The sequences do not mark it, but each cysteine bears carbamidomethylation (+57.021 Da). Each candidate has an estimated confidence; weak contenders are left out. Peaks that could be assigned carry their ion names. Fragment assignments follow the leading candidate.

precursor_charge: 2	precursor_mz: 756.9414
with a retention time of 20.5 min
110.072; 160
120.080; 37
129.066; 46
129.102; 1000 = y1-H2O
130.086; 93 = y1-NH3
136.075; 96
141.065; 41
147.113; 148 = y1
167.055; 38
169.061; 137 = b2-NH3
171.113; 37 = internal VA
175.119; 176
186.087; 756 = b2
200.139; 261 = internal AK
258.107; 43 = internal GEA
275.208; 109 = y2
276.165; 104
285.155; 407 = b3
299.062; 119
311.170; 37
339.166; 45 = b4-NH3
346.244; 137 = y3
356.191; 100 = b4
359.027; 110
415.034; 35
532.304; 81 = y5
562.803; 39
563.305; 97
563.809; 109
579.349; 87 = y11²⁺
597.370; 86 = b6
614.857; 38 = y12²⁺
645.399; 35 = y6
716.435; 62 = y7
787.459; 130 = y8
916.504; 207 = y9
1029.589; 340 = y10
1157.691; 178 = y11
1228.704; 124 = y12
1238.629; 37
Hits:
  GQVAKLEAALGEAKK 99%
PTMs: none | Share of listed intensity explained: 78% | Protein match: Prelamin-A/C (LMNA, P02545) | Protein positions: 167-181 | Precursor neutral mass: 1511.868 Da | Order taken from the database: G1-Q2, G11-E12

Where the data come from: The sample comes from Homo sapiens. Experimental condition: material: lung tissue; clinical group: adjacent non-tumor lung; method: label-free LC-MS/MS, Q Exactive, basic reversed-phase fractionation; fraction: bRPLC fraction 04. Digestion: trypsin. Fragmentation mode: HCD.